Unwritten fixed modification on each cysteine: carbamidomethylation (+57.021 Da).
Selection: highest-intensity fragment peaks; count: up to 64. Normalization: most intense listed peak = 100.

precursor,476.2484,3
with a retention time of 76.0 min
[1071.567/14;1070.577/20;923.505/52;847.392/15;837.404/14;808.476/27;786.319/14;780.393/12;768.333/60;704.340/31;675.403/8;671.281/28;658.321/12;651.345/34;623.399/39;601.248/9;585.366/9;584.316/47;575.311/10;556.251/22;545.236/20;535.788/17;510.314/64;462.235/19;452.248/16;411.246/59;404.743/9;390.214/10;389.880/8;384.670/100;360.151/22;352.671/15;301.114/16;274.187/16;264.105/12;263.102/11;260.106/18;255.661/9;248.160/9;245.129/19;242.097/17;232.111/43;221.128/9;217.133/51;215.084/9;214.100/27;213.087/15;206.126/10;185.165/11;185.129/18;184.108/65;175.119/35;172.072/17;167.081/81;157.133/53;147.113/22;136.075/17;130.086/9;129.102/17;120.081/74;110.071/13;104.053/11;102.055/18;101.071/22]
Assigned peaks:
y1 +R	175.119
y2 +V	274.187
y3 +H	411.246
y3(2+)	206.126
y4 +V	510.314
y4(2+)	255.661
y5 +I	623.399
y7 +GQ	808.476
y7(2+)	404.743
y8 +D	923.505
y9 +F	1070.577
y9(2+)	535.788
y10(2+) +P	584.316
y10(3+)	389.880
b2 +QM	260.106
y10-18(2+)	575.311
b2-18	242.097
b5-18	601.248
b7-18	786.319
a1	101.071
a2	232.111
internal-DGQ	301.114
internal-PFDGQ	545.236
internal-PFDGQI	658.321
immonium M	104.053
immonium H	110.071
immonium F	120.081
y10(3+) 13C	390.214
Call: QMPFDGQIVHVR
Match confidence: secure, 99%
Runners-up: none
Precursor mass error: +3.3 ppm | Bonds covered: 9 of 11 | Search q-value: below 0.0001 | Protein: DUF3830 family protein (RL4488, Q1MAR4) | Residues: 31-42 | Order taken from the database: Q1-M2, G6-Q7

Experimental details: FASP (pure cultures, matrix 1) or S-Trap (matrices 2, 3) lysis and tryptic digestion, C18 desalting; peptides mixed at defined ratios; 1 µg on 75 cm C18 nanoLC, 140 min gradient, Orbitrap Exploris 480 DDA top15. Peptides were produced with trypsin as the protease. For these measurements the instrument was Orbitrap Exploris 480 and fragmentation was done by HCD.